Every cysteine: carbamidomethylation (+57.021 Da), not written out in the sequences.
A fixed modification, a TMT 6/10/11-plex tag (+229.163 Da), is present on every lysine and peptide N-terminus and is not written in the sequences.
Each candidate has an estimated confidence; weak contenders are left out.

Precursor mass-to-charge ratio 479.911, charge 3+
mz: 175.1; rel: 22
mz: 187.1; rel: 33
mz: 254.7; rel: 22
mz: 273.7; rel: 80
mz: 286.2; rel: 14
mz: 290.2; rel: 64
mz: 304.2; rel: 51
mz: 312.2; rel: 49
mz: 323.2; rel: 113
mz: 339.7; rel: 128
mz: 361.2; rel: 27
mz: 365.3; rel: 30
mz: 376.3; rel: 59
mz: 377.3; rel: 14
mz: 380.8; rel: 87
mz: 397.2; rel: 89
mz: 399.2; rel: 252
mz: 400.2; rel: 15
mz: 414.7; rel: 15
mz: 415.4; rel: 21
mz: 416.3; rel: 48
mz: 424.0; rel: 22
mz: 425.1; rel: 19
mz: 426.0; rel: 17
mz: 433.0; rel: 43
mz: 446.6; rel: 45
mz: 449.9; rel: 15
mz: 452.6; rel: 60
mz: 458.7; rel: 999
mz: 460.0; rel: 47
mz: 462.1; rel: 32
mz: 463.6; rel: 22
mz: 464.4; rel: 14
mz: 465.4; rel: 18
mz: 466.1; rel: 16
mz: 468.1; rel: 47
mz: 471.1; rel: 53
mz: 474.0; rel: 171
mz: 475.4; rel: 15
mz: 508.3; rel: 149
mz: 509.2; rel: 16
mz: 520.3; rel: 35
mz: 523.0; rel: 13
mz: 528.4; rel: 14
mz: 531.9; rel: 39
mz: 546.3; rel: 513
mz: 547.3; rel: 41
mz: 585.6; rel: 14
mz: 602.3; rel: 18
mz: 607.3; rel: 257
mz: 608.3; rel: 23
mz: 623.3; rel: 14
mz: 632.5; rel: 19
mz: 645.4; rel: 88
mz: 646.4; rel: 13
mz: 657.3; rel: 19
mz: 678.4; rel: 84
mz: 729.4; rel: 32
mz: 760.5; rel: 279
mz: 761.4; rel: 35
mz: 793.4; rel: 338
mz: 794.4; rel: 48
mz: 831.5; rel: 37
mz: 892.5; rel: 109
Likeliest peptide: MM[Oxidation]VADVFSHR
Estimated probability: 0.65
Next best: M[Oxidation]MVADVFSHR (prob. 0.30)
Protein's organism: Homo sapiens | Precursor neutral mass: 1436.711 Da
Interpreted peaks for the first candidate:
mz: 175.1; rel: 22; id: y_1
mz: 187.1; rel: 33; id: none
mz: 254.7; rel: 22; id: none
mz: 273.7; rel: 80; id: y_4²⁺
mz: 286.2; rel: 14; id: none
mz: 290.2; rel: 64; id: none
mz: 304.2; rel: 51; id: none
mz: 312.2; rel: 49; id: y_2
mz: 323.2; rel: 113; id: y_5²⁺
mz: 339.7; rel: 128; id: b_4²⁺
mz: 361.2; rel: 27; id: b_1
mz: 365.3; rel: 30; id: none
mz: 376.3; rel: 59; id: none
mz: 377.3; rel: 14; id: none
mz: 380.8; rel: 87; id: y_6²⁺
mz: 397.2; rel: 89; id: b_5²⁺
mz: 399.2; rel: 252; id: y_3
mz: 400.2; rel: 15; id: y_3 13C
mz: 414.7; rel: 15; id: none
mz: 415.4; rel: 21; id: none
mz: 416.3; rel: 48; id: y_7²⁺
mz: 424.0; rel: 22; id: none
mz: 425.1; rel: 19; id: none
mz: 426.0; rel: 17; id: none
mz: 433.0; rel: 43; id: none
mz: 446.6; rel: 45; id: none
mz: 449.9; rel: 15; id: none
mz: 452.6; rel: 60; id: none
mz: 458.7; rel: 999; id: none
mz: 460.0; rel: 47; id: none
mz: 462.1; rel: 32; id: none
mz: 463.6; rel: 22; id: none
mz: 464.4; rel: 14; id: none
mz: 465.4; rel: 18; id: none
mz: 466.1; rel: 16; id: none
mz: 468.1; rel: 47; id: none
mz: 471.1; rel: 53; id: none
mz: 474.0; rel: 171; id: parent-H2O³⁺
mz: 475.4; rel: 15; id: none
mz: 508.3; rel: 149; id: b_2
mz: 509.2; rel: 16; id: b_2 13C
mz: 520.3; rel: 35; id: b_7²⁺
mz: 523.0; rel: 13; id: none
mz: 528.4; rel: 14; id: none
mz: 531.9; rel: 39; id: none
mz: 546.3; rel: 513; id: y_4
mz: 547.3; rel: 41; id: y_4 13C
mz: 585.6; rel: 14; id: none
mz: 602.3; rel: 18; id: none
mz: 607.3; rel: 257; id: b_3
mz: 608.3; rel: 23; id: b_3 13C
mz: 623.3; rel: 14; id: none
mz: 632.5; rel: 19; id: none
mz: 645.4; rel: 88; id: y_5
mz: 646.4; rel: 13; id: y_5 13C
mz: 657.3; rel: 19; id: none
mz: 678.4; rel: 84; id: b_4
mz: 729.4; rel: 32; id: none
mz: 760.5; rel: 279; id: y_6
mz: 761.4; rel: 35; id: y_6 13C
mz: 793.4; rel: 338; id: b_5
mz: 794.4; rel: 48; id: b_5 13C
mz: 831.5; rel: 37; id: y_7
mz: 892.5; rel: 109; id: b_6

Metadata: organism=Homo sapiens. Sample details: run type: fraction series; strain: Jurkat; material: cells; health: T-cell acute lymphoblastic leukemia cell line; time: 4 hours; tmt channels: vehicle (DMSO) x3, ALV1 1 µM, ALV2 1 µM; fraction: 22. Enzymatic digestion was performed using trypsin. MS/MS on Orbitrap Fusion Lumos, fragmentation by CID. Fragment tolerance: 0.5 m/z.